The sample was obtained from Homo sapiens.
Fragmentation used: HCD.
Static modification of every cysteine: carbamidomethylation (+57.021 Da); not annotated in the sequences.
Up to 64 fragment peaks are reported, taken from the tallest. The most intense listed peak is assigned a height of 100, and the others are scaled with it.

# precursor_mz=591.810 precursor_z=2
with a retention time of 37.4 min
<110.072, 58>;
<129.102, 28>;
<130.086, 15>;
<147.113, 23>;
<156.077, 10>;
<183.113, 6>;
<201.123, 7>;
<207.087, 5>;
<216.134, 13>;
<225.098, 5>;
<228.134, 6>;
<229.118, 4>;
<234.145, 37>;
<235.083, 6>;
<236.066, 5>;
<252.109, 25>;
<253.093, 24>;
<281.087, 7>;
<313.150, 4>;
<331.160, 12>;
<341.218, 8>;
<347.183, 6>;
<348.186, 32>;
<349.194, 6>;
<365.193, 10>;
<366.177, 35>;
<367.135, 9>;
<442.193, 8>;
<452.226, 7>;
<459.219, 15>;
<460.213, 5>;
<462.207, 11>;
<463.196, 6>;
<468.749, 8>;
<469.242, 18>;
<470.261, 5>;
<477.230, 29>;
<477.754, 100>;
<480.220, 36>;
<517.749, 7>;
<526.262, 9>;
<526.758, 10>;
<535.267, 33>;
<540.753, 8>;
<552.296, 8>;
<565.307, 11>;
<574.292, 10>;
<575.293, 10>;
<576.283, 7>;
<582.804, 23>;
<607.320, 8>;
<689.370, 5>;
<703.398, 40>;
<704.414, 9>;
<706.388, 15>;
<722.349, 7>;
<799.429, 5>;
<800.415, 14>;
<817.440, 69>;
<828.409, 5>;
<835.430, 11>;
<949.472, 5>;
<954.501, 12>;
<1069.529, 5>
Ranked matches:
#1 LDHNLLENSK (99%)
Intensity explained: 85%; From protein: Lumican (LUM, P51884); Protein's organism: Homo sapiens; Stretches of unproven order: none
Assigned peaks:
ion	m/z
imm(H)	110.07
y1-H2O	129.10
y1-NH3	130.09
y1	147.11
a2	201.12
y2-H2O	216.13
int DH-CO	225.10
int NL	228.13
b2	229.12
y2	234.15
int HN	252.11
int DH	253.09
y3-NH3	331.16
int NLL	341.22
y3	348.19
int HNL	365.19
b3	366.18
int DHN	367.14
a4	452.23
y4-H2O	459.22
b4-H2O	462.21
b4-NH3	463.20
y8-H2O++	468.75
y8-NH3++	469.24
int NLLE	470.26
y4	477.23
y8++	477.75
b4	480.22
y9-H2O++	526.26
y9-NH3++	526.76
y9++	535.27
b5-H2O	575.29
b5-NH3	576.28
p-H2O++	582.80
y6	703.40
b6	706.39
y7-H2O	799.43
y7-NH3	800.42
y7	817.44
b7	835.43
b8	949.47
y8	954.50
y9	1069.53